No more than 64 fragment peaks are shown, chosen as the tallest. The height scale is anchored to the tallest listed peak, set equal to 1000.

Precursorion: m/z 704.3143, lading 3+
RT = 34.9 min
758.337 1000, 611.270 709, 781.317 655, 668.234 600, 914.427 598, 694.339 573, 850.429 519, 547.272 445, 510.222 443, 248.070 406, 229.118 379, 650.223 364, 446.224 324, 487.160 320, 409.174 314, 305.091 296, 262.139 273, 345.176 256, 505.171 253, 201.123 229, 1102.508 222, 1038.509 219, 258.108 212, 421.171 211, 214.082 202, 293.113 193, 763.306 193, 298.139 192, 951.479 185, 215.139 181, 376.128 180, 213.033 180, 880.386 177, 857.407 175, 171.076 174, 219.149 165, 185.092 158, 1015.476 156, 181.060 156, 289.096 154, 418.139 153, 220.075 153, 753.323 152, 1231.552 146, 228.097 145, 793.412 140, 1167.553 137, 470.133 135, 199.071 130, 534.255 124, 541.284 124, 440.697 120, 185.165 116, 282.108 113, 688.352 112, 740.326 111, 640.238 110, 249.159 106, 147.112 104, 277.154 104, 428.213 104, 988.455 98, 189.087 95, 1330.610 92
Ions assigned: 147.11 -> y1; 262.14 -> y2; 409.17 -> y3; 510.22 -> y4; 611.27 -> y5; 758.34 -> y6; 857.41 -> y7; 914.43 -> y8; 1015.48 -> y9; 1102.51 -> y10; 1231.55 -> y11; 1330.61 -> y12; 248.07 -> b2; 305.09 -> b3; 376.13 -> b4; 505.17 -> b5; 668.23 -> b6; 781.32 -> b7; 880.39 -> b8; 345.18 -> y3-CH4SO; 446.22 -> y4-CH4SO; 547.27 -> y5-CH4SO; 694.34 -> y6-CH4SO; 740.33 -> y6-H2O; 793.41 -> y7-CH4SO; 850.43 -> y8-CH4SO; 951.48 -> y9-CH4SO; 1038.51 -> y10-CH4SO; 1167.55 -> y11-CH4SO; 487.16 -> b5-H2O; 650.22 -> b6-H2O; 763.31 -> b7-H2O; 220.08 -> a2; 640.24 -> a6; 753.32 -> a7; 171.08 -> int ST-H2O; 189.09 -> int ST; 201.12 -> int VE-CO; 229.12 -> int VE; 249.16 -> int YI-CO; 258.11 -> int GAE; 277.15 -> int YI; 289.10 -> int C(+57.02)GA; 293.11 -> int EY; 418.14 -> int C(+57.02)GAE; 421.17 -> int GAEY
Peptide call: SC(+57.02)GAEYIVESTGVFTTM(+15.99)DK
P(correct): 99%
Mods: carbamidomethylation on C2 and oxidation on M17
Molecular formula: C89H139N21O34S2
Share of listed intensity explained: 84%
Cleavages seen: 17 of 18
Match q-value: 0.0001
Precursor neutral mass: 2109.921 Da

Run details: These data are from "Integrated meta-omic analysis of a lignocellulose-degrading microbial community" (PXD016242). Recorded for this sample: organism: SEM1b microbial consortium (Ruminiclostridium thermocellum, Coprothermobacter proteolyticus, Methanothermobacter thermautotrophicus and others); material: cells from culture; medium: spruce cellulose medium; time: 13 h. Proteins were subjected to digestion with trypsin. Instrument: Q Exactive (fragmentation by HCD).